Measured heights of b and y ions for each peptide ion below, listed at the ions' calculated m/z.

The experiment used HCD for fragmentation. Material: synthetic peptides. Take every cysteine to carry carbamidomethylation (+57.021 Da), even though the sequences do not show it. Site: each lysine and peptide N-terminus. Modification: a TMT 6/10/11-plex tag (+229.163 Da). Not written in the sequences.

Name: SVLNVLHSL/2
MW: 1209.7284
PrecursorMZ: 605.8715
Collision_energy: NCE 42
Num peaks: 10
110.071 100 imm. H
132.102 1 y1+
219.134 2 y2+
317.202 10 b1+
356.193 10 y3+
416.271 21 b2+
529.355 23 b3+
643.398 81 b4+
742.466 36 b5+
855.550 11 b6+

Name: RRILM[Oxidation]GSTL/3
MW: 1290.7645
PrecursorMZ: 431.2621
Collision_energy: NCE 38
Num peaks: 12
132.102 100 y1+
193.639 1 b1++
233.150 27 y2+
271.690 11 b2++
328.232 3 b3++
384.774 11 b4++
386.271 4 b1+
458.292 13 b5++
486.802 20 b6++
530.318 16 b7++
542.372 1 b2+
580.842 3 b8++

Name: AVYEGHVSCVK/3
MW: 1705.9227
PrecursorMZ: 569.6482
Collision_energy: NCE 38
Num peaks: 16
301.207 8 b1+
376.276 48 y1+
400.276 13 b2+
443.735 56 b6++
475.344 21 y2+
479.771 3 y6++
493.269 8 b7++
508.281 2 y7++
536.785 9 b8++
563.339 16 b3+
635.375 24 y3+
692.382 25 b4+
722.407 91 y4+
749.403 100 b5+
821.475 23 y5+
886.462 9 b6+

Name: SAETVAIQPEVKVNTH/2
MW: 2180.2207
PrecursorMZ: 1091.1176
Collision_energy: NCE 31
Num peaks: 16
517.282 22 b3+
618.330 33 b4+
717.398 56 b5+
788.435 67 b6+
827.494 11 y5+
856.503 22 b12++
901.519 67 b7+
906.038 22 b13++
926.562 11 y6+
963.059 33 b14++
1013.583 56 b15++
1029.578 78 b8+
1152.657 100 y8+
1280.716 33 y9+
1393.800 22 y10+
1464.837 33 y11+

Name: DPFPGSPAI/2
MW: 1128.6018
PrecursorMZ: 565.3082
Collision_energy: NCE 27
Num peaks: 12
132.102 3 y1+
203.139 3 y2+
300.192 87 y3+
345.197 5 b1+
387.224 4 y4+
442.250 2 b2+
541.298 19 y6+
589.318 62 b3+
686.371 1 b4+
743.393 14 b5+
830.425 100 b6+
998.514 10 b8+

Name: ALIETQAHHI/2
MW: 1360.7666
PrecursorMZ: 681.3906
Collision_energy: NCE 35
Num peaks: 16
132.102 2 y1+
269.161 100 y2+
301.207 18 b1+
406.220 14 y3+
414.291 15 b2+
477.257 4 y4+
527.375 15 b3+
547.314 35 b8++
615.843 64 b9++
656.418 27 b4+
706.363 3 y6+
757.466 15 b5+
885.524 32 b6+
948.490 2 y8+
956.561 69 b7+
1093.620 25 b8+

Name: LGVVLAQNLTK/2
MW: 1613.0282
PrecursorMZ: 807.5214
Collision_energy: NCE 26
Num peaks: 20
343.254 66 b1+
376.276 47 y1+
400.276 25 b2+
477.323 42 y2+
499.344 87 b3+
590.407 26 y3+
598.413 100 b4+
704.450 48 y4+
711.497 88 b5+
782.534 62 b6+
832.509 56 y5+
903.546 96 y6+
910.592 35 b7+
1016.630 86 y7+
1024.635 22 b8+
1115.699 76 y8+
1137.719 40 b9+
1214.767 10 y9+
1238.767 29 b10+
1271.788 69 y10+

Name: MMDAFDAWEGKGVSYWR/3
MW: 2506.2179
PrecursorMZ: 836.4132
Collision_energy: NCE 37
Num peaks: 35
175.119 64 y1+
361.211 55 b1+
492.251 19 b2+
524.262 9 y3+
562.824 3 y7++
591.335 25 y8++
607.278 100 b3+
611.294 13 y4+
655.856 5 y9++
678.315 45 b4+
710.362 5 y5+
748.896 6 y10++
767.383 18 y6+
784.415 32 y11++
825.384 14 b5+
841.928 2 y12++
870.928 5 b11++
899.439 5 b12++
915.462 3 y13++
940.411 76 b6+
948.973 2 b13++
950.981 11 y14++
992.489 4 b14++
1008.494 7 y15++
1011.448 28 b7+
1074.015 3 y16++
1124.641 3 y7+
1167.060 3 b16++
1181.663 15 y8+
1197.527 6 b8+
1310.705 11 y9+
1326.570 5 b9+
1496.785 8 y10+
1567.822 6 y11+
1682.849 3 y12+

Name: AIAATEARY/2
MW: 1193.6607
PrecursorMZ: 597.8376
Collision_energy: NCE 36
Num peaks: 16
182.081 10 y1+
301.207 67 b1+
338.182 5 y2+
409.219 100 y3+
414.291 39 b2+
485.328 38 b3+
507.301 44 b8++
538.262 5 y4+
556.366 41 b4+
639.310 7 y5+
657.413 33 b5+
710.347 15 y6+
781.384 27 y7+
786.456 66 b6+
857.493 19 b7+
894.468 27 y8+

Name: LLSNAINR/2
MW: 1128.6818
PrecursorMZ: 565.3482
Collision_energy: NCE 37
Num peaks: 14
175.119 70 y1+
289.162 9 y2+
343.254 59 b1+
402.246 5 y3+
456.338 30 b2+
473.283 9 y4+
543.370 17 b3+
587.326 8 y5+
657.413 64 b4+
674.358 38 y6+
728.450 100 b5+
787.442 70 y7+
841.534 33 b6+
955.577 31 b7+

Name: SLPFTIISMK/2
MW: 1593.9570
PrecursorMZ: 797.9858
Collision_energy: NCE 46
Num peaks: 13
317.202 100 b1+
376.276 18 y1+
430.286 39 b2+
507.316 10 y2+
527.339 3 b3+
594.348 20 y3+
674.407 11 b4+
707.432 11 y4+
775.455 13 b5+
820.516 3 y5+
888.539 3 b6+
921.564 2 y6+
1165.685 1 y8+

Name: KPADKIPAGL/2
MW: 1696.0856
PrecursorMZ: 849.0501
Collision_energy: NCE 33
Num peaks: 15
260.160 1 y3+
357.213 17 y4+
470.297 1 y5+
587.428 56 b1+
614.405 32 b5++
670.947 100 b6++
719.473 6 b7++
754.992 27 b8++
783.503 13 b9++
827.555 26 y6+
870.545 35 b4+
942.582 2 y7+
1110.672 29 y9+
1227.803 3 b5+
1340.887 5 b6+

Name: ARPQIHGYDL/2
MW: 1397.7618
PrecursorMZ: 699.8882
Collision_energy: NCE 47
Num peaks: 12
132.102 22 y1+
247.129 43 y2+
301.207 68 b1+
398.256 22 b5++
457.308 54 b2+
466.785 65 b6++
495.296 59 b7++
554.361 100 b3+
604.273 32 y5+
634.341 11 b9++
682.420 89 b4+
795.504 30 b5+